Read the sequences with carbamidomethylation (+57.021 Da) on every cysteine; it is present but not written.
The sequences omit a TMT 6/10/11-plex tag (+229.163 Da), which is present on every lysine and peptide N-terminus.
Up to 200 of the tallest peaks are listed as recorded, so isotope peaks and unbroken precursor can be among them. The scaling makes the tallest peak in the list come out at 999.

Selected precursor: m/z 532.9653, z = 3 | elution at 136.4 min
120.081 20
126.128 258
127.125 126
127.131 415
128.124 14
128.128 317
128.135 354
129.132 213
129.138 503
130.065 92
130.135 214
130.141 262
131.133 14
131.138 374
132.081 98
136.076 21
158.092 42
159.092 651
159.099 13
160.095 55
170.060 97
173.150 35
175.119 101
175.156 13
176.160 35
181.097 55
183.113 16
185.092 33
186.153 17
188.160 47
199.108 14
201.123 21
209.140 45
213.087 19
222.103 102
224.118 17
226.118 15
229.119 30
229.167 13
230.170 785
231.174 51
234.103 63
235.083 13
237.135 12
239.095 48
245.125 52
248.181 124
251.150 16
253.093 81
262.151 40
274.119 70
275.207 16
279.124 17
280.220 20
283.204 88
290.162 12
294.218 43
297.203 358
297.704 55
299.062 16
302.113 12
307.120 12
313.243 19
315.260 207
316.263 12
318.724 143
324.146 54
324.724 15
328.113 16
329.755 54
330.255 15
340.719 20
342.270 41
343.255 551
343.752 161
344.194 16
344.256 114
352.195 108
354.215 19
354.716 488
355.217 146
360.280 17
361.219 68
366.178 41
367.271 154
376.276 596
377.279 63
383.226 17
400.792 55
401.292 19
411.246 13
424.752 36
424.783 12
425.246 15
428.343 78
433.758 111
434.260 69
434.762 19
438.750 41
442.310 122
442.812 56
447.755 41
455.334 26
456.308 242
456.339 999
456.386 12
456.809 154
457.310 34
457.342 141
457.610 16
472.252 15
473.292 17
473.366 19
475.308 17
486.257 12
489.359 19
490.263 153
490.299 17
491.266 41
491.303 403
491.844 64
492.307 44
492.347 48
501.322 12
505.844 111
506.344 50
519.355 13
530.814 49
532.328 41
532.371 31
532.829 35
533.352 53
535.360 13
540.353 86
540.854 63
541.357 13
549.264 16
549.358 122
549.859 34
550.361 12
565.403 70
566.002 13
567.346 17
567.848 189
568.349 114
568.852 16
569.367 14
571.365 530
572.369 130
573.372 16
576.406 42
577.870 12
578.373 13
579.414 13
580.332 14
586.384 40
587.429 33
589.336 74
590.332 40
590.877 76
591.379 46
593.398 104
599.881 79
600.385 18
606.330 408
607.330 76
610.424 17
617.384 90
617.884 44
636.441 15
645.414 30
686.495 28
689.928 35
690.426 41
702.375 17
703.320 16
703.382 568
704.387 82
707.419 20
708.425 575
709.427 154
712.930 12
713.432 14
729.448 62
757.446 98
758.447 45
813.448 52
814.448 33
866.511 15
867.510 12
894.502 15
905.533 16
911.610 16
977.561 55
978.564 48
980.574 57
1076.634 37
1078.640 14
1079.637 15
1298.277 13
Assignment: ILHDWPDDK
Reliability: 0.99
Mods: only the fixed ones; Precursor error: +1.7 ppm; Matched intensity: 61%; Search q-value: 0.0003; Protein match: Probable bifunctional dTTP/UTP pyrophosphatase/methyltransferase protein (ASMTL, O95671); Protein positions: 526-534; Precursor neutral mass: 1595.874 Da
What each peak is: b2+ 456.339, intact tag 230.170, immonium W 159.092, y1+ 376.276, b4+ 708.425, y4+ 703.382, b1+ 343.255, tag reporter 129.138, b4++ 354.716, tag reporter 127.131, y3+ 606.330, y2+ 491.303, tag reporter 131.138, b3++ 297.203, tag reporter 128.135, tag reporter 128.128, tag reporter 130.141, tag reporter 126.128, tag reporter 130.135, tag reporter 129.132, a1+ 315.260, b4+ 13C 709.427, b4++ 13C 355.217, tag reporter 127.125, b1+ 13C 344.256, y4++ 352.195, b3+ 593.398, y4+ 13C 704.387, internal HD 253.093, a2+ 428.343, y3+ 13C 607.330, internal DW-CO 274.119, a3+ 565.403, y1+ 13C 377.279, immonium W 13C 160.095, b3++ 13C 297.704, intact tag 13C 231.174, y2+ 13C 492.307, internal LHD 366.178, b5++ 447.755, b5-H2O++ 438.750, internal PD-CO 185.092, internal PD 213.087, y2-H2O+ 473.292, internal LH 251.150, internal PDD 328.113, a5+ 866.511, b5+ 894.502, tag reporter 131.133, tag reporter 128.124, a5+ 13C 867.510, a1+ 13C 316.263, internal DW 302.113

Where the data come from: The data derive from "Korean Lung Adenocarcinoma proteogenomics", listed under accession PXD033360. The sample derives from Homo sapiens. The proteins underwent trypsin digestion. Instrument: Q Exactive (fragmentation by HCD).